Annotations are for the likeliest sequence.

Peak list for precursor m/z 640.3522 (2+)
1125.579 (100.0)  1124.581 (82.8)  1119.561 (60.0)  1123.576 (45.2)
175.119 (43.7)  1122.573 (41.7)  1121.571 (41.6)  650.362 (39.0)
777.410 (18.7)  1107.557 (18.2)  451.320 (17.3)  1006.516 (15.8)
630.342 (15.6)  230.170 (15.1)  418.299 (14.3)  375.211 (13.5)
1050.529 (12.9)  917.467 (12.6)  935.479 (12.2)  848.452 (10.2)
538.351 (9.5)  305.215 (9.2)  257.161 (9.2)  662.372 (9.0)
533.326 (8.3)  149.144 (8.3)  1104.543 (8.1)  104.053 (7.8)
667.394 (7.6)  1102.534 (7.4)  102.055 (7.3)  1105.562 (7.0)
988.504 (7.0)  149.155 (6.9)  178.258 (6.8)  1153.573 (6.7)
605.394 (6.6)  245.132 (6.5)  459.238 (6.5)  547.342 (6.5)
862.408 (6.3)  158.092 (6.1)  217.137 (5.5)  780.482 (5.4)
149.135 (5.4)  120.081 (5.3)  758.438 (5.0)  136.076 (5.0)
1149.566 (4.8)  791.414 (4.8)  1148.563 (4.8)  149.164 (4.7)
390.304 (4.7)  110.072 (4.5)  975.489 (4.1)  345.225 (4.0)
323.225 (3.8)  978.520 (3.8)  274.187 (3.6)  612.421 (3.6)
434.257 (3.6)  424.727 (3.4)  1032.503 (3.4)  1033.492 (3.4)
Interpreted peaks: 120.08 (Imm-F) | 158.09 (y1-NH3) | 175.12 (y1) | 257.16 (y2-NH3) | 274.19 (y2) | 305.22 (cleaved tag) | 345.23 (y3) | 390.30 (a1) | 418.30 (b1) | 630.34 (b3) | 650.36 (y6) | 777.41 (b4) | 848.45 (b5) | 862.41 (y8) | 917.47 (b6-H2O) | 935.48 (b6) | 978.52 (a7) | 988.50 (b7-H2O) | 1006.52 (b7)
Peptide matches:
  [TMTpro]-LN[Ammonia-loss]DFASAVR, 75%
  other, 25%

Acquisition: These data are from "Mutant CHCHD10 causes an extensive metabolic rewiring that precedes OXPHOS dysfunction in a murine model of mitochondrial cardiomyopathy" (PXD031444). The sample derives from Mus musculus. Conditions of this sample: material: heart. The protease here was trypsin. Tandem mass spectra were obtained on Orbitrap Fusion Lumos by means of HCD fragmentation.